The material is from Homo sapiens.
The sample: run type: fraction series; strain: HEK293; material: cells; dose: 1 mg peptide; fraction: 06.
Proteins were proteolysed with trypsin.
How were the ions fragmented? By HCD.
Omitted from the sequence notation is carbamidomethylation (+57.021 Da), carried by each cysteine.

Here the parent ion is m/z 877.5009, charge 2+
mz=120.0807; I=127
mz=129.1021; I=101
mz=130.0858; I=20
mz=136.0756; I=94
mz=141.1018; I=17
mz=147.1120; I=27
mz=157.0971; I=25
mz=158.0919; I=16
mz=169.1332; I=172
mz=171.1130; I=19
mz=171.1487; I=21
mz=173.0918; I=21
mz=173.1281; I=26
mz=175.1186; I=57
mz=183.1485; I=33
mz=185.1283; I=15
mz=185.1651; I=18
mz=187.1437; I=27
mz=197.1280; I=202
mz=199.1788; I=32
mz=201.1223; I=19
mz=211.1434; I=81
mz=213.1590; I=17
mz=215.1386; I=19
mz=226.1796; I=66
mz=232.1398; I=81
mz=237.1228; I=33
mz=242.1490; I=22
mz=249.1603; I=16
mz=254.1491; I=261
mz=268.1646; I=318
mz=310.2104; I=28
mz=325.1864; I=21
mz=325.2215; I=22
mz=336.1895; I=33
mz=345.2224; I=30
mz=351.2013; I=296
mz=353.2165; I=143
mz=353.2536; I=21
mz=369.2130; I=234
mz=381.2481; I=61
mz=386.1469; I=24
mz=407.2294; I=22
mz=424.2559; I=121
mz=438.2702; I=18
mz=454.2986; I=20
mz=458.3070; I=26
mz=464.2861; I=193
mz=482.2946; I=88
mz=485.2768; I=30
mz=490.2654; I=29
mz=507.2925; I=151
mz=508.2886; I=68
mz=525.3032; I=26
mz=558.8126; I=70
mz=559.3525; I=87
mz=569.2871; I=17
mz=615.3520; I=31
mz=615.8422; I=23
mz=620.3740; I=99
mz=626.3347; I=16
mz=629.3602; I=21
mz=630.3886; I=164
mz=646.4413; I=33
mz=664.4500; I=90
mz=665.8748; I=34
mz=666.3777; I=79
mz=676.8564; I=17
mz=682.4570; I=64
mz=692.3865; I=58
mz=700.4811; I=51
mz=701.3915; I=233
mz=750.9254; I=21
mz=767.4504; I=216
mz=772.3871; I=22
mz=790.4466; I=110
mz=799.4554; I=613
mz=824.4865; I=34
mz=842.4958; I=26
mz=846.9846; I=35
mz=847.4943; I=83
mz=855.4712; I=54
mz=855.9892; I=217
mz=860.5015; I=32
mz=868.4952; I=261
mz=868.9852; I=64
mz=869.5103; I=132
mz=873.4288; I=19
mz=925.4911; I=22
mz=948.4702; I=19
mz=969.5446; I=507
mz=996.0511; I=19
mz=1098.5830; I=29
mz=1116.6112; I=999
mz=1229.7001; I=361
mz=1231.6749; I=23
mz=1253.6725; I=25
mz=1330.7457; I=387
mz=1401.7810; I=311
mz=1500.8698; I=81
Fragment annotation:
120.0807: Imm-F
129.1021: a1
157.0971: b1
158.0919: y1-NH3
169.1332: internal PV-CO
171.1130: internal VA
173.0918: internal AT
175.1186: y1
187.1437: internal TI-CO
197.1280: internal PV
215.1386: internal TI
232.1398: y2
254.1491: b2
268.1646: internal PVA
325.2215: a3
345.2224: y3
353.2165: b3
369.2130: internal PVAT
424.2559: b4
458.3070: y4
482.2946: internal PVATI
485.2768: y9^2
507.2925: b5-H2O
525.3032: b5
558.8126: y10^2
559.3525: y5
615.3520: y11^2
620.3740: b6-H2O
629.3602: internal PVATIF
630.3886: y6
665.8748: y12^2
692.3865: y13-H2O^2
701.3915: y13^2
750.9254: y14^2
767.4504: y7
790.4466: b15^2
799.4554: y15^2
868.4952: y8
868.9852: prec-NH3^2
969.5446: y9
1116.6112: y10
1229.7001: y11
1330.7457: y12
1401.7810: y13
1500.8698: y14
Candidates: {"[Carbamyl]-LPVATIFTTHATLLGR": "almost certain, 99%"}
Calculated mass: 1752.9887 Da
Mass error: -0.8 ppm
Source protein: Glycogen [starch] synthase, muscle (GYS1, P13807)
Location: 196-211
Organism: Homo sapiens
Residues whose order the peaks leave open: none